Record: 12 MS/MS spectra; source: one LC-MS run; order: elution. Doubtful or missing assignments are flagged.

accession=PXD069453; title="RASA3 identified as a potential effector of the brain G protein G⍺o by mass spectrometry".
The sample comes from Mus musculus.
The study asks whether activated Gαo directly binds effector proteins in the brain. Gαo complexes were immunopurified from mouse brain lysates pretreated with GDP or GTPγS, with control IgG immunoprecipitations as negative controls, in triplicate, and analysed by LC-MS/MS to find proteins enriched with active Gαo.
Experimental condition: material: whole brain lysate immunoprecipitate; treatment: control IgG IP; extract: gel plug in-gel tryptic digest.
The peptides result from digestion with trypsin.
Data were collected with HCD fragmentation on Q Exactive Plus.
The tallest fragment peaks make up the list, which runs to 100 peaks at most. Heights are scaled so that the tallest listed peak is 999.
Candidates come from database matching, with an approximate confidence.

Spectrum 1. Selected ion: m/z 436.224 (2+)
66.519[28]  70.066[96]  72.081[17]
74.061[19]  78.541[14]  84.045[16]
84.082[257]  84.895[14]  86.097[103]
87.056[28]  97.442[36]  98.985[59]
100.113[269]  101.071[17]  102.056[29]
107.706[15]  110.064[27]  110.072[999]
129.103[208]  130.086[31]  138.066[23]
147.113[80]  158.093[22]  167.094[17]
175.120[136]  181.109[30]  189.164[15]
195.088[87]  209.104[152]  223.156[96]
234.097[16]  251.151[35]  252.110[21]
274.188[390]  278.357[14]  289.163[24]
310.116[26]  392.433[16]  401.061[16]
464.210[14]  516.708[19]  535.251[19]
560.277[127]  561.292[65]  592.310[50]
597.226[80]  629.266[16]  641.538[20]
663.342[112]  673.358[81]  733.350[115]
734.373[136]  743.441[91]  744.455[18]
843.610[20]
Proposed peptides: unassigned
Measured neutral mass: 870.433 Da

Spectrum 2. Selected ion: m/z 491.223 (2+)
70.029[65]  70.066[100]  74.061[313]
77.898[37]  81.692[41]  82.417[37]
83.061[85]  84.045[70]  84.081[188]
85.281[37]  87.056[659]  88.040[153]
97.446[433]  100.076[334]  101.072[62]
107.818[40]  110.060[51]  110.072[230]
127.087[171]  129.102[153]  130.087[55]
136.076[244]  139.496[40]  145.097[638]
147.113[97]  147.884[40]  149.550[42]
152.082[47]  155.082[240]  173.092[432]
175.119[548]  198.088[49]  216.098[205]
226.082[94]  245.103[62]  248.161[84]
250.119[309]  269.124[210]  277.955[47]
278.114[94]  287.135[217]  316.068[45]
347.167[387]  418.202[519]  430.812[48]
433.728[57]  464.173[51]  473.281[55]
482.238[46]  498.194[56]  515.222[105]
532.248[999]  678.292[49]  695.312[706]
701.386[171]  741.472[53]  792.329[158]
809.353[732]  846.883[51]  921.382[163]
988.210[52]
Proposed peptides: unidentified
Measured neutral mass: 980.431 Da

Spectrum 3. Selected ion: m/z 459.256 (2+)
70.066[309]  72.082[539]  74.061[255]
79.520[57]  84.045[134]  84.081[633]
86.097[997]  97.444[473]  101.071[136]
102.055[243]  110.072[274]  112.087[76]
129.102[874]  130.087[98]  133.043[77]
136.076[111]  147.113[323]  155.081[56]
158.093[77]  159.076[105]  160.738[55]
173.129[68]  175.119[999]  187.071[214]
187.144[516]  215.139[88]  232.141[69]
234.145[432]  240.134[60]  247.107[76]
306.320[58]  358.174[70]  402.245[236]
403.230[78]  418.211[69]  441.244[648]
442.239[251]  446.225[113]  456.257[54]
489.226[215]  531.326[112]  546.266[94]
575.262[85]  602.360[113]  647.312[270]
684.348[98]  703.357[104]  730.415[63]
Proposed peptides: not identified
Measured neutral mass: 916.497 Da

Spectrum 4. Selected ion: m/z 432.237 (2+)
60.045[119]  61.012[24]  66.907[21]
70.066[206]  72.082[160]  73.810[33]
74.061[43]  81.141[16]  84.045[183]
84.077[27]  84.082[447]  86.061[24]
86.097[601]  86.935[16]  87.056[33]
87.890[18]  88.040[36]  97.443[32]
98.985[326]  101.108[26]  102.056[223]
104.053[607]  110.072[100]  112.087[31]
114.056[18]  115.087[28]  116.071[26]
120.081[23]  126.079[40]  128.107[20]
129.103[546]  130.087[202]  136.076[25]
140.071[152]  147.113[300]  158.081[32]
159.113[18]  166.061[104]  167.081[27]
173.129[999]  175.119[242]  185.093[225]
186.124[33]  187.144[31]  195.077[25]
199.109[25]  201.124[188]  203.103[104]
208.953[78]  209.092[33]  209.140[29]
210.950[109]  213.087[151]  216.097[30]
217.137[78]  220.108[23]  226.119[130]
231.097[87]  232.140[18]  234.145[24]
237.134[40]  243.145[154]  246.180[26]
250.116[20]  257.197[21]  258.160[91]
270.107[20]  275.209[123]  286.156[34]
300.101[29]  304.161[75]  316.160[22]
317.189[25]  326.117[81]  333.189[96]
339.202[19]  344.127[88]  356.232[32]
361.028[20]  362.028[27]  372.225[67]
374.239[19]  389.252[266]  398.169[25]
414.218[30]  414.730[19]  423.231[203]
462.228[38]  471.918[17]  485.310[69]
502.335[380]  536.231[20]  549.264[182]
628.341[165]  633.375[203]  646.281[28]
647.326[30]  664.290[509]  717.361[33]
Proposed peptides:
- ETMLNKK, probability 85%
Intensity explained: 46% | Backbone bonds with an ion: 5 of 6 | Protein match: ELKS/Rab6-interacting/CAST family member 1 (Erc1, Q99MI1) | Protein positions: 535-541 | Measured neutral mass: 862.459 Da
Annotated peaks:
ion	m/z
imm. T	74.061
imm. E-H2O	84.045
imm. K-NH3	84.082
imm. L/I	86.097
imm. N	87.056
imm. K	101.108
a1	102.056
imm. M	104.053
y1-H2O	129.103
y1-NH3	130.087
y1	147.113
a2	203.103
b2-H2O	213.087
b2	231.097
y2-H2O	257.197
y2	275.209
y5^2+	317.189
b3-H2O	344.127
LNK internal	356.232
y3-NH3	372.225
y3	389.252
prec-H2O^2+	423.231
y4-NH3	485.310
y4	502.335
y5	633.375
b6	717.361
Probably mixed in: SLDSEGTR (2+, m/z 432.71): y1 175.119, b2 201.124, y3 333.189, y4 462.228, y5 549.264, y6 664.290

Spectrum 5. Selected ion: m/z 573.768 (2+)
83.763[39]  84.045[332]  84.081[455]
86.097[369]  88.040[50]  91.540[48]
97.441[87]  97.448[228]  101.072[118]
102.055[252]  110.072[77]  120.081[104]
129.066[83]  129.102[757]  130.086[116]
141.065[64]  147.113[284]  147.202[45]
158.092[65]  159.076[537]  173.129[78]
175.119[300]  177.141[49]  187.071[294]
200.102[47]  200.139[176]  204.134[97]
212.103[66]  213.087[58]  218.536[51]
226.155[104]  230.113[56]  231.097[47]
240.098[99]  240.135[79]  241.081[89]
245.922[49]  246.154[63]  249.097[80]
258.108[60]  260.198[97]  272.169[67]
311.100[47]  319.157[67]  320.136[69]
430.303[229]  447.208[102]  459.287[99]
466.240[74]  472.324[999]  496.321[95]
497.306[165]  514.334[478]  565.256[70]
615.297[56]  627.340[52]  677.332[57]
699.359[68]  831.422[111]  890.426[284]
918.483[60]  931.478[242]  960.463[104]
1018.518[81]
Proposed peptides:
- DAEDQEAQLK, probability 80%
Measured neutral mass: 1145.521 Da
Annotated peaks:
ion	m/z
imm. E-H2O	84.045
imm. K-NH3	84.081
imm. L/I	86.097
a1	88.040
imm. Q	101.072
imm. E	102.055
y1-H2O	129.102
y1-NH3	130.086
y1	147.113
a2	159.076
b2	187.071
y2	260.198
y4	459.287
prec-NH3^2+	565.256
y6-NH3	699.359
y7	831.422
y8	960.463

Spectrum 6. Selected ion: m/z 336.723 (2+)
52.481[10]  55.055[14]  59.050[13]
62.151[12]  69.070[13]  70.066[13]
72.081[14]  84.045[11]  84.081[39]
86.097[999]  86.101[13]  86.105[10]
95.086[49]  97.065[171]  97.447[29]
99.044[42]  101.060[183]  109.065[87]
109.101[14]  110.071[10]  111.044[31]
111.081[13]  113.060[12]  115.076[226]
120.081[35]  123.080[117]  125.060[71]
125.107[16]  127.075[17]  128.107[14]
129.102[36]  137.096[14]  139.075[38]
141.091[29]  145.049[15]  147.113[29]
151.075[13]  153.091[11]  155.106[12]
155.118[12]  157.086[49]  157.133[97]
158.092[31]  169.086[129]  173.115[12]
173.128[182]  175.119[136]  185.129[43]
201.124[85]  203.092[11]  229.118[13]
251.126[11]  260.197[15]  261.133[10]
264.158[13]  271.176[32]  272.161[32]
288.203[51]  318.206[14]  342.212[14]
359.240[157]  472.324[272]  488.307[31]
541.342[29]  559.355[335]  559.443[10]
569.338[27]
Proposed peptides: unassigned
Measured neutral mass: 671.431 Da

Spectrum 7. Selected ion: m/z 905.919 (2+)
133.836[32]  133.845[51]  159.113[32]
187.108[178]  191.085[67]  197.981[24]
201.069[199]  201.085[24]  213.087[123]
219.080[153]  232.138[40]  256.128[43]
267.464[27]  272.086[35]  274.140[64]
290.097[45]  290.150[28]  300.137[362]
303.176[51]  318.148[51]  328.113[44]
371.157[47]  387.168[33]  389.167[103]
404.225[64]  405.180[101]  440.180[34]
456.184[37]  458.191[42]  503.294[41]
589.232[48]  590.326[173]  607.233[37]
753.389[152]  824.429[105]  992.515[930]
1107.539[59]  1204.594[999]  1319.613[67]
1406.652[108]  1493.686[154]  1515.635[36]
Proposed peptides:
- MSVSSDPDPAAYSVTAGR, probability 90%
Intensity explained: 93% | Backbone bonds with an ion: 14 of 17 | Measured neutral mass: 1809.823 Da
Annotated peaks:
ion	m/z
SV-CO internal	159.113
SV internal	187.108
a2	191.085
b2-H2O	201.069
DP internal	213.087
b2	219.080
y2	232.138
SVS-H2O internal	256.128
SSD-H2O internal	272.086
SVS internal	274.140
SSD internal	290.097
a3	290.150
b3-H2O	300.137
y3	303.176
b3	318.148
DPD internal	328.113
b4-H2O	387.168
VSSD internal	389.167
y4	404.225
b4	405.180
y5	503.294
b6-H2O	589.232
y6	590.326
b6	607.233
y7	753.389
y8	824.429
y10	992.515
y11	1107.539
y12	1204.594
y13	1319.613
y14	1406.652
y15	1493.686

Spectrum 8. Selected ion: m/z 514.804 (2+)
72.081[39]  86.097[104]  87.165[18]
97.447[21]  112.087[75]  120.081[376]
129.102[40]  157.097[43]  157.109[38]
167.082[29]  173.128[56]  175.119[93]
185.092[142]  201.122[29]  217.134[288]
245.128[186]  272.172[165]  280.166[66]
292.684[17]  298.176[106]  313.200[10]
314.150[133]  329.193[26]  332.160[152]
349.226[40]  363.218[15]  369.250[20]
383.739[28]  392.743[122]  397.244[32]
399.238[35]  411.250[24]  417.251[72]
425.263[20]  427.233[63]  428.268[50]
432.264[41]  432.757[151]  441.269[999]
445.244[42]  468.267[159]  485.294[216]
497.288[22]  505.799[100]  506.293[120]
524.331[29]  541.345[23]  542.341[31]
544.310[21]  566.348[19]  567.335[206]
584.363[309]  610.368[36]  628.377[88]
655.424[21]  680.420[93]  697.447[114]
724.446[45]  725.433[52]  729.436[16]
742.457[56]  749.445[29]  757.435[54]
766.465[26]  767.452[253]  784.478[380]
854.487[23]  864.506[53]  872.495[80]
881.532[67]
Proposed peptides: no peptide assigned
Measured neutral mass: 1027.593 Da

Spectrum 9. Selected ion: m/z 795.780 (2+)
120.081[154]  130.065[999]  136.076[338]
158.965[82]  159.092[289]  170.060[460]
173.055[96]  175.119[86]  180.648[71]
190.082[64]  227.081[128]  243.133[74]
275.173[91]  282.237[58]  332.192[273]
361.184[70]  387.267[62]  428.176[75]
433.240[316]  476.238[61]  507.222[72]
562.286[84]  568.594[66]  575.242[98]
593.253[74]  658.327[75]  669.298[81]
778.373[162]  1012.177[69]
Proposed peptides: unassigned
Measured neutral mass: 1589.545 Da

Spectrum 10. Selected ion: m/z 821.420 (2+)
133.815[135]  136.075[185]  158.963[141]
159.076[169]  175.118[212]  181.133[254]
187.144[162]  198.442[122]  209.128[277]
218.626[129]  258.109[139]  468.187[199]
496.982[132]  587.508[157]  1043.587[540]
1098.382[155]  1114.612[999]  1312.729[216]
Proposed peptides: unassigned
Measured neutral mass: 1640.825 Da

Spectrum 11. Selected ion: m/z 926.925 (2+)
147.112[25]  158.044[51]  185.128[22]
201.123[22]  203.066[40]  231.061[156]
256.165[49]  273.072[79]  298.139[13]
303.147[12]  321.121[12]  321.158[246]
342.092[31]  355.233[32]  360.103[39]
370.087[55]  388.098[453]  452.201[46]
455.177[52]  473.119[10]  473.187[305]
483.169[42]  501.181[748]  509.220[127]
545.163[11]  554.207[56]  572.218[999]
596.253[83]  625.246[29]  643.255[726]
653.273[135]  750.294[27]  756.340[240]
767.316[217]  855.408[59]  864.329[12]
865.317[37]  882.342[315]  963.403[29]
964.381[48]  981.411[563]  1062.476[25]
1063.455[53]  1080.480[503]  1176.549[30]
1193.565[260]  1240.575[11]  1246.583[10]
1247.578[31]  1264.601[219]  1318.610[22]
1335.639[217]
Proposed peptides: no peptide assigned
Measured neutral mass: 1851.835 Da

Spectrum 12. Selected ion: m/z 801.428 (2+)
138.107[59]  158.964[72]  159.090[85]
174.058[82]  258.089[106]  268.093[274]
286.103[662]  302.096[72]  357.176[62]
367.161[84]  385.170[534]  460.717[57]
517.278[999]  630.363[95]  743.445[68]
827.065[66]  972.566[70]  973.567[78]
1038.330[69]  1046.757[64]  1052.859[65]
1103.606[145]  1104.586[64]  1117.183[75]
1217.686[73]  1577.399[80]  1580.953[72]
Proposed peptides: unknown
Measured neutral mass: 1600.841 Da